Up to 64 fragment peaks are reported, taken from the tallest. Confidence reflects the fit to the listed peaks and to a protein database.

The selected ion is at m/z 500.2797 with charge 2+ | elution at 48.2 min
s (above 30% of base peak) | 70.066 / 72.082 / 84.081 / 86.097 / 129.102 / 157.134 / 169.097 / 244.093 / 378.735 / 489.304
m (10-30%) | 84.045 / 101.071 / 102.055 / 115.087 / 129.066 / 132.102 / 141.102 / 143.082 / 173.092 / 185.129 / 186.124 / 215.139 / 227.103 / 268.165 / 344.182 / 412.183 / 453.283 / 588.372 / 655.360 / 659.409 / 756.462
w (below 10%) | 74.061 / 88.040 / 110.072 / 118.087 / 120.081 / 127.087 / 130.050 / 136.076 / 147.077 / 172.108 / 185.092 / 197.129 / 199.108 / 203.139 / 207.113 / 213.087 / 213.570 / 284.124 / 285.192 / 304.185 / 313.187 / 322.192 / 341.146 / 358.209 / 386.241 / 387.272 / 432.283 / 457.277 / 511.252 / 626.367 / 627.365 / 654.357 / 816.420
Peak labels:
- 70.07: immonium P
- 72.08: immonium V
- 74.06: immonium T
- 84.08: immonium K-NH3
- 86.10: immonium L/I
- 88.04: immonium D
- 101.07: a2+
- 129.07: b2+
- 132.10: y1+
- 141.10: int. PA-CO
- 169.10: int. PA
- 173.09: int. TA
- 185.09: int. DP-CO
- 185.13: y2-H2O+
- 186.12: int. GK
- 203.14: y2+
- 213.09: int. DP
- 244.09: b3+
- 268.17: int. PAV
- 284.12: int. DPA
- 285.19: int. VGK
- 304.19: y3+
- 341.15: b4+
- 358.21: int. GKTA
- 378.74: y8++
- 386.24: int. VGKT
- 412.18: b5+
- 432.28: y4+
- 453.28: int. PAVGK
- 489.30: y5+
- 511.25: b6+
- 588.37: y6+
- 659.41: y7+
- 756.46: y8+
Candidate sequences:
- AGDPAVGKTAL [near certain]
Chemical formula: C43H74N12O15 | Mass error: +5.2 ppm | Explained intensity: 67% | Bonds covered: 9 of 10 | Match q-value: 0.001 | Source protein: Intraflagellar transport protein 27 homolog (IFT27, Q9BW83) | Position in protein: 11-21 | Species: Homo sapiens | Residues whose order the peaks leave open: A1-G2

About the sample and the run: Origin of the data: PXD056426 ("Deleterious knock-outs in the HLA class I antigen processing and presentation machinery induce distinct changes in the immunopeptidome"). Sample organism: Homo sapiens. Conditions of this sample: strain: HAP1; material: cultured cells; extract: HLA class I immunopeptides (W6/32 immunoprecipitation). Sample preparation did not include digestion with a protease. Fragmentation was carried out by HCD, with Q Exactive HF as the instrument.